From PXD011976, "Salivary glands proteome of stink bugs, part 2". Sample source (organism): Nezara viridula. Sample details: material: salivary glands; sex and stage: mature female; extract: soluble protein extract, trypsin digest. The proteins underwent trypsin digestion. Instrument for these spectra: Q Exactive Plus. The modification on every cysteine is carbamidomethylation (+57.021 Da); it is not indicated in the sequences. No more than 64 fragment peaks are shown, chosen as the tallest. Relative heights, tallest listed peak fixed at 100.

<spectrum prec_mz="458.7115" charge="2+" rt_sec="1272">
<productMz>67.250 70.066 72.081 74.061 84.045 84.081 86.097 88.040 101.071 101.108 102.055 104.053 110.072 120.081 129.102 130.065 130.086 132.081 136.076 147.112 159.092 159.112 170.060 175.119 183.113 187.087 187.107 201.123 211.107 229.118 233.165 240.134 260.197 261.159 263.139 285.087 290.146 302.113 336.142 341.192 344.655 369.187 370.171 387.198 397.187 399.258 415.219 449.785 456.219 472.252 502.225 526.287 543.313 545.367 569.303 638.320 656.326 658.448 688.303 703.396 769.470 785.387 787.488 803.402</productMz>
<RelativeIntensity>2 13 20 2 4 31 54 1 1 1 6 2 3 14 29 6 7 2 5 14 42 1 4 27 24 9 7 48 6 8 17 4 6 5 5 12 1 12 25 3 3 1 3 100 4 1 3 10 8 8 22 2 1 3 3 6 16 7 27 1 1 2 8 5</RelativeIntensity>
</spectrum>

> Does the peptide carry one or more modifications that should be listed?
None.

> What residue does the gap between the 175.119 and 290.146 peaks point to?
Between the peaks lies a gap of 115.027, matching aspartate (D), for which the residue mass is 115.027.

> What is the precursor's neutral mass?
The expression (m/z − 1.00728) × 2 evaluates to 915.408 Da.

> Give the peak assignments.
70.066 → P immonium
72.081 → V immonium
84.045 → E-H2O immonium
88.040 → D immonium
102.055 → a1
159.092 → W immonium
175.119 → y1
201.123 → a2
211.107 → b2-H2O
229.118 → b2
290.146 → y2
302.113 → WD internal
336.142 → y5-NH3++
344.655 → y5++
369.187 → y3-H2O
370.171 → y3-NH3
387.198 → y3
397.187 → b3-H2O
502.225 → y4
688.303 → y5

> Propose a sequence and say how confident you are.
EVWDPDR
How sure: 0.99
Alternative assignments: none found